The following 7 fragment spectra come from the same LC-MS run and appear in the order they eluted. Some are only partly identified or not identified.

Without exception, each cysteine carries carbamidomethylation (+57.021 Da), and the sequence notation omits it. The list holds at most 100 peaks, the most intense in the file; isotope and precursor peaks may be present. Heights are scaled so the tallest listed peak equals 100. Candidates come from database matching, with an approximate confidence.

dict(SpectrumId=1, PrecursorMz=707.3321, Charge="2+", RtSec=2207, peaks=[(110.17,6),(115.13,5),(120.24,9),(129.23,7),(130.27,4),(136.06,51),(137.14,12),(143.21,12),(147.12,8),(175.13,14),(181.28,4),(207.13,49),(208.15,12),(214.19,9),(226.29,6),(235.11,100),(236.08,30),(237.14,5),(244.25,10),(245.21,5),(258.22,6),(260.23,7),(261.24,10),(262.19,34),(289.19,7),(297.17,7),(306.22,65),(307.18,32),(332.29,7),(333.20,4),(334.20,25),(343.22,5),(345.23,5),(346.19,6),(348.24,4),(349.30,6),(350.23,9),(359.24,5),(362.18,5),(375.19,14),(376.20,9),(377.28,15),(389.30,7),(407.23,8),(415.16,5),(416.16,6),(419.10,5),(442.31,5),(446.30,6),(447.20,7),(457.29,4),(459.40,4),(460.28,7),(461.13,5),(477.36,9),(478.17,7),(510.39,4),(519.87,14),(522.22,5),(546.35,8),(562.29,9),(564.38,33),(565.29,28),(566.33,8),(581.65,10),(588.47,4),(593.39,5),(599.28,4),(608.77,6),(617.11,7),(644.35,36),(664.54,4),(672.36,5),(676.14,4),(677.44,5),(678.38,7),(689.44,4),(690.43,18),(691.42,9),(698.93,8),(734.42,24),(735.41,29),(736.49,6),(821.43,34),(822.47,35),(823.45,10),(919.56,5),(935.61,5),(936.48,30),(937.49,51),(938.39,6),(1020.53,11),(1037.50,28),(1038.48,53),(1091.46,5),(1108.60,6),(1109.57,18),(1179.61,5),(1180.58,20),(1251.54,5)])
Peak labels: b2 (235.11) | b3 (306.22) | b11 (1038.48) | b10 (937.49) | a2 (207.13) | y2 (262.19) | y8 (821.43) | y5 (564.38) | y9 (936.48) | y10 (1037.50) | y7 (734.42) | b4 (377.28) | y1 (175.13) | b11-H2O or y10-NH3 (1020.53) | y2-H2O (244.25) | y4 (477.36) | y3 (376.20) | a4 (349.30) | b10 isotope (938.39) | y11 (1108.60) | b6 (593.39) | y12 (1179.61) | y11-NH3 (1091.46) | y6 (677.44)
Peptide: YAAATN(+0.98)SGISTNSR (prob. 85%) or YAAATNSGISTN(+0.98)SR (prob. 10%)
Modified residues: deamidation on N6
Formula: C57H92N18O24
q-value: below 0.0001
Residues whose order the peaks leave open: Y1-A2

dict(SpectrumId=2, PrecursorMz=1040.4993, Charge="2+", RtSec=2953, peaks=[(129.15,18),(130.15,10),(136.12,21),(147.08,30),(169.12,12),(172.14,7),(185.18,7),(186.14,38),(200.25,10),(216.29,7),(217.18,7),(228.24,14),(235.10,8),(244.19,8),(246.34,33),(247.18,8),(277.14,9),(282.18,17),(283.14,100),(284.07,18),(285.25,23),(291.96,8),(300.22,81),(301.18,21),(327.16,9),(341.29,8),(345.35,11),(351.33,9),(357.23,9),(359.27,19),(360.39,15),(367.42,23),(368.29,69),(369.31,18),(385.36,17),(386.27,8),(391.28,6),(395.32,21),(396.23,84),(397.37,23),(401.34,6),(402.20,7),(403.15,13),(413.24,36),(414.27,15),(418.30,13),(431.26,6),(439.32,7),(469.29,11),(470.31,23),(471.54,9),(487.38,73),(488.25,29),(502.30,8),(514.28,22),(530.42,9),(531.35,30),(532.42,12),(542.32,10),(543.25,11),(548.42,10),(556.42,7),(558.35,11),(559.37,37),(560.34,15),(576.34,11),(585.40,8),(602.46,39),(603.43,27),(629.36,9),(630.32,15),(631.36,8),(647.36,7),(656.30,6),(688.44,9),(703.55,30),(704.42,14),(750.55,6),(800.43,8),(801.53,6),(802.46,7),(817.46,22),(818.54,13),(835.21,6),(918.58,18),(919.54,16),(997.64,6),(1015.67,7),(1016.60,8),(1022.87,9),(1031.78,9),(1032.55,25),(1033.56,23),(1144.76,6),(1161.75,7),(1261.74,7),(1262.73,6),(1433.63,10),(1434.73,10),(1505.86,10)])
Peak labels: b3-NH3 (283.14) | b4-NH3 (396.23) | b3 (300.22) | y4 (487.38) | y5 (602.46) | b2 (186.14) | b5-NH3 (559.37) | b4 (413.24) | y2 (246.34) | y1 (147.08) | y6 (703.55) | y4 isotope (488.25) | y9 (1032.55) | b4-NH3 isotope (397.37) | y4-NH3 (470.31) | y7 (817.46) | immonium Y (136.12) | b4-H2O (395.32) | y3 (359.27) | y1-H2O (129.15) | y8 (918.58) | a4 (385.36) | b3-H2O (282.18) | b5-NH3 isotope (560.34) | b6-NH3 (630.32) | y2-H2O (228.24) | b7 (704.42) | y7 isotope (818.54) | b2-NH3 (169.12) | b5-H2O (558.35) | y4-H2O (469.29) | b5 (576.34) | a5 (548.42) | y13 (1433.63) | y13 isotope (1434.73) | prec-H2O++ (1031.78) | b6-H2O (629.36) | y3-H2O (341.29) | y5-NH3 (585.40) | y7-NH3 (800.43) | y11 (1261.74) | y9-NH3 (1015.67) | b6 (647.36) | b8-NH3 (802.46) | y11 isotope (1262.73)
Peptide: QGNLYAGDTQNTNTN(+0.98)QLVK (prob. 90%) or QGNLYAGDTQNTNTNQ(+0.98)LVK (prob. 5%)
Modified residues: deamidation on N15
Formula: C86H138N26O34
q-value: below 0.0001
Residues whose order the peaks leave open: Q1-G2, T9-Q10

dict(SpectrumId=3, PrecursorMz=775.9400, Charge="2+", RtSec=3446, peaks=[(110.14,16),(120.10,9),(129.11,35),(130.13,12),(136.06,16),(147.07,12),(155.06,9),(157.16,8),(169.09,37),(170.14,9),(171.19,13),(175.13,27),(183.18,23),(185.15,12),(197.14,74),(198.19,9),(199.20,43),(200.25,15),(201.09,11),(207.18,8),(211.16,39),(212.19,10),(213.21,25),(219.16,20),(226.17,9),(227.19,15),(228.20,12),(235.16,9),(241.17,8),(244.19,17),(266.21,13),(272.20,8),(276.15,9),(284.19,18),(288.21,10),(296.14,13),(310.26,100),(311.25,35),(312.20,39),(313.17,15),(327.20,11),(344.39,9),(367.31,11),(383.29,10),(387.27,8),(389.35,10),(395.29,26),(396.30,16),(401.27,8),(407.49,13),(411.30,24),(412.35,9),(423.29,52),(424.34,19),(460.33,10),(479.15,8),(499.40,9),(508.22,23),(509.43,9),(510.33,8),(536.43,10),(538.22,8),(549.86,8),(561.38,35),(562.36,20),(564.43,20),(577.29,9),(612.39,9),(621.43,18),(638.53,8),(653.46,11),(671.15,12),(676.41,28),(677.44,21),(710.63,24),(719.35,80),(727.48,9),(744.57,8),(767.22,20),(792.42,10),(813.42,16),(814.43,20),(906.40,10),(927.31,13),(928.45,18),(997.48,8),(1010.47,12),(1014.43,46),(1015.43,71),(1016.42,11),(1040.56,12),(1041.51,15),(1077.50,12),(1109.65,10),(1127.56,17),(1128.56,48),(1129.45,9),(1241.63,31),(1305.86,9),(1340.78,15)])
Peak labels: b3 (310.26) | y13++ (719.35) | y9 (1015.43) | b4 (423.29) | y10 (1128.56) | b2 (211.16) | y5 (561.38) | y11 (1241.63) | y6 (676.41) | y1 (175.13) | a4 (395.29) | a2 (183.18) | y9++ (508.22) | prec-H2O++ (767.22) | b4 isotope (424.34) | y8 (928.45) | y11++ (621.43) | immonium H (110.14) | y7 (813.42) | y12 (1340.78) | y9 isotope (1016.42) | y4 (460.33) | b5 (536.43) | y3 (389.35) | y2 (276.15) | y10 isotope (1129.45) | y1-H2O (157.16) | y9-H2O (997.48) | b12++ (638.53)
Peptide: IPVLISN(+0.98)HDTALTR (prob. 70%) or IPVLISNHDTALTR picked at isotope +1 (prob. 20%)

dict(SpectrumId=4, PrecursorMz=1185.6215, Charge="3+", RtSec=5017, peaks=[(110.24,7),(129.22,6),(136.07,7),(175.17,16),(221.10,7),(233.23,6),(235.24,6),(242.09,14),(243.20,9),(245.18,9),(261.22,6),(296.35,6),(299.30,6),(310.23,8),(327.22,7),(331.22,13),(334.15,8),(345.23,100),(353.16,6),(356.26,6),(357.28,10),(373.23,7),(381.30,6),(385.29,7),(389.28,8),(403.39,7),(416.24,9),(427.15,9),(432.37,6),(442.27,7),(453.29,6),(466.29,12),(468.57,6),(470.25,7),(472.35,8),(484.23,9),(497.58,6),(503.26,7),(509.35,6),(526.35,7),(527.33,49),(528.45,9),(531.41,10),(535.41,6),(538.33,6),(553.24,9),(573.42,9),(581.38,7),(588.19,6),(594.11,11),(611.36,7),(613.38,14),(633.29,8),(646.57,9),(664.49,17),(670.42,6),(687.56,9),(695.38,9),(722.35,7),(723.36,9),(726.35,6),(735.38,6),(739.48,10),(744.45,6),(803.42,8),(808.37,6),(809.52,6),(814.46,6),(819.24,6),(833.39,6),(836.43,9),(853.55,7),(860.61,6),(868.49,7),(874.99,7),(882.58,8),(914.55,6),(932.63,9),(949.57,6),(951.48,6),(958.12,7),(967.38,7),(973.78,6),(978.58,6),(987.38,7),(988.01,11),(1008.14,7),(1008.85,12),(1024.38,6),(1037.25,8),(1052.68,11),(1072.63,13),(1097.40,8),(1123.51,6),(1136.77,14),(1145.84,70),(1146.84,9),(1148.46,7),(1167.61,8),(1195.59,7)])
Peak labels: y22++ (1145.84) | y5 (527.33) | y6 (664.49) | y22-H2O++ or b32+++ (1136.77) | y10 (1052.68) | b6 (739.48) | b7-NH3 (836.43) | y5 isotope (528.45) | b3 (334.15) | b7 (853.55) | b6-NH3 (722.35) | b2 (221.10) | b5 (611.36) | y9 (951.48) | y3-H2O (299.30)
Peptide: YGIYNQNLQAVPPTGSISYINHATSSIHPIVAK picked at isotope +1 (prob. 70%) or YGIYNQNLQAVPPTGSISYLNHATSSIHPIVAK picked at isotope +1 (prob. 30%)

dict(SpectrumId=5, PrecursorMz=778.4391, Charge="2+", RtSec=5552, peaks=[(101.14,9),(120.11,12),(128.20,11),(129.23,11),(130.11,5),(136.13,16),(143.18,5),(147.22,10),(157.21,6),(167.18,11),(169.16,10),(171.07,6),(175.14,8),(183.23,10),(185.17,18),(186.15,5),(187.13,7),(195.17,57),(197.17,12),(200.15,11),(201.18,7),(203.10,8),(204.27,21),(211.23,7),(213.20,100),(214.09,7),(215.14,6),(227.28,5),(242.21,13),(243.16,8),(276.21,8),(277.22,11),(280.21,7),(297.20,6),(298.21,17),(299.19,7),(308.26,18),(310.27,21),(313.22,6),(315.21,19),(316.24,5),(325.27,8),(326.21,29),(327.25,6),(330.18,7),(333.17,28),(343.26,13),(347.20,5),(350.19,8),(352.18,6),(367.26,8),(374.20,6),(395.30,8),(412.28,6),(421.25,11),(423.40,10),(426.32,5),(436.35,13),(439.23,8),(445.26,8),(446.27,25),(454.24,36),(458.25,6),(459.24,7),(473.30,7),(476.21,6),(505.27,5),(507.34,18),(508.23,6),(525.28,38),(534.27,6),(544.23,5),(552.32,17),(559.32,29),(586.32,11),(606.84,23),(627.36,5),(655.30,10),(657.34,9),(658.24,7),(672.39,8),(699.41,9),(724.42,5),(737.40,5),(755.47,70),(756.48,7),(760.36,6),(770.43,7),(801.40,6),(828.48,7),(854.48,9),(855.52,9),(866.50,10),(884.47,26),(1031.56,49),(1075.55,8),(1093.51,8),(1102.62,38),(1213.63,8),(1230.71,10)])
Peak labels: b2 (213.20) | y7 (755.47) | b2-H2O (195.17) | y9 (1031.56) | y10 (1102.62) | b5 (525.28) | b4 (454.24) | y5 (559.32) | b3 (326.21) | y3 (333.17) | y8 (884.47) | y4 (446.27) | y2 (204.27) | y3-H2O (315.21) | a2 (185.17) | b5-H2O or y9-H2O++ (507.34) | b3-H2O (308.26) | a3 (298.21) | b4-H2O (436.35) | immonium F (120.11) | a1 (128.20) | y11 (1230.71) | y1 (147.22) | y8-H2O (866.50) | b6-NH3 (655.30) | y11-NH3 (1213.63) | b6 (672.39) | b10-NH3 (1093.51) | y2-NH3 (187.13) | y7 isotope (756.48) | b7 (801.40) | a4 (426.32) | y7-H2O (737.40)
Peptide: (+42.01)-LGIQAFEPVLIEGK (prob. 70%)

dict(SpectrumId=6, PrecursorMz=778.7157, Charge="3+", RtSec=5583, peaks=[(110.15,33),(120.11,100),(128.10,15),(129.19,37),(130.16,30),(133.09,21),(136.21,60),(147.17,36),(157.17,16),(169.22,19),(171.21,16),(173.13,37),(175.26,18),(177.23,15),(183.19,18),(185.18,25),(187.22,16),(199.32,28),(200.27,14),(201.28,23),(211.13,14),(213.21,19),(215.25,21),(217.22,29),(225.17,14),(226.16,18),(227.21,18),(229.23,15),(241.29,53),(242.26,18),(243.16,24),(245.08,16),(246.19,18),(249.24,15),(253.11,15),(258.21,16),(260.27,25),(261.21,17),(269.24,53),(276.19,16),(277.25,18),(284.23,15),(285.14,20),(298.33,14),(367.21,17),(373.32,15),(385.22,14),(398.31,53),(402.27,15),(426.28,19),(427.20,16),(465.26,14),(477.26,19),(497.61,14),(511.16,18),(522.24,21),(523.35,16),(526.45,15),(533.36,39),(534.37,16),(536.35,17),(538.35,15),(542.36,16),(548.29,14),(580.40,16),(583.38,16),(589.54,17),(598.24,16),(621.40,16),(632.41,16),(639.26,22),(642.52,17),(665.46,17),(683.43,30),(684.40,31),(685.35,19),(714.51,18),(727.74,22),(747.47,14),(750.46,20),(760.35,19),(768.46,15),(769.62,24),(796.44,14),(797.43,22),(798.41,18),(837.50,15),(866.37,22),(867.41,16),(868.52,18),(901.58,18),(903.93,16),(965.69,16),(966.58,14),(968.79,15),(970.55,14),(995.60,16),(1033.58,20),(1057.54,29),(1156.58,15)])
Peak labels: immonium F (120.11) | immonium Y (136.21) | a2 (241.29) | b2 (269.24) | b3 (398.31) | b8++ (533.36) | y1-H2O (129.19) | y1 (147.17) | immonium H (110.15) | y9 (1057.54) | y2 (260.27) | b6-H2O (750.46) | y17++ (1033.58) | y4 (536.35) | b5-H2O (621.40) | y10 (1156.58) | b6 (768.46) | y3 (373.32) | y8 (970.55)
Peptide: (+26.02)-LEEIQECHLVSGDFDYLLK (prob. 90%)
Modified residues: an acetaldehyde adduct on the N-terminus
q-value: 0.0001
Residues whose order the peaks leave open: L1-E2, I4-E6, C7-H8, G12-D15

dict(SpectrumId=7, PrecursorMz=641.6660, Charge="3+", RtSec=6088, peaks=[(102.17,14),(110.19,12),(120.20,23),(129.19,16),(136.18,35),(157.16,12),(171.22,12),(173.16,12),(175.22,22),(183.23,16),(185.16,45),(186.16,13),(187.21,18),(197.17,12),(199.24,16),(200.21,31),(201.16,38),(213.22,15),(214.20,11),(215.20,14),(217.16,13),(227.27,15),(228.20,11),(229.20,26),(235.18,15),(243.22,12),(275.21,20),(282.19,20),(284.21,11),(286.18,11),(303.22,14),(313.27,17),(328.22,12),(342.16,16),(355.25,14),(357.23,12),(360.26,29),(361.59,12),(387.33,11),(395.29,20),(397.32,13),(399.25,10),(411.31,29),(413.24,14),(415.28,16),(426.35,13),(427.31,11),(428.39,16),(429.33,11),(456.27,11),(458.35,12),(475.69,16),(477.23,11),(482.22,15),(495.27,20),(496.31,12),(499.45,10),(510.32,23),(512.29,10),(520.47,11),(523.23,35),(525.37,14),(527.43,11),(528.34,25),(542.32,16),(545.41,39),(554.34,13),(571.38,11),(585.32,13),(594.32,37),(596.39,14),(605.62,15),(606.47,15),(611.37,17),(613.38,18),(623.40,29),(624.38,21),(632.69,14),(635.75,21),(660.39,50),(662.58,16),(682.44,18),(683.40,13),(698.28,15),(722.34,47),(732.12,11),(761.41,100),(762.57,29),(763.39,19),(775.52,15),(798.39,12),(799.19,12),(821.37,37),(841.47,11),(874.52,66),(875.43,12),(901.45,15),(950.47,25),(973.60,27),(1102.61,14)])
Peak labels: y7 (761.41) | y8 (874.52) | y6 (660.39) | b6 (722.34) | y5 (545.41) | b5 (594.32) | b7 (821.37) | immonium Y (136.18) | b4 (523.23) | y7 isotope (762.57) | b3 (360.26) | y9 (973.60) | b8 (950.47) | y5-NH3 (528.34) | immonium F (120.20) | y1 (175.22) | a2 (275.21) | a4 (495.27) | b8++ (475.69) | b3-H2O (342.16) | b9++ (525.37) | y10 (1102.61) | b2 (303.22) | y4 (458.35) | y8 isotope (875.43) | y1-H2O (157.16) | y3 (387.33)
Peptide: (+26.02)-EFGYAQVEVLTDSALVR (prob. 90%)
Modified residues: an acetaldehyde adduct on the N-terminus
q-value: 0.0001
Residues whose order the peaks leave open: E1-F2, L15-V16

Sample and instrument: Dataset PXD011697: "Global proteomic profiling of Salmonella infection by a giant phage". Sample details: organism: Salmonella enterica serovar Typhimurium; material: cells; medium: M9CA medium with glucose. The peptides come from proteins digested with trypsin. Instrument for these spectra: Orbitrap Fusion Lumos. Fragment masses are of low resolution, good to about 0.5 m/z.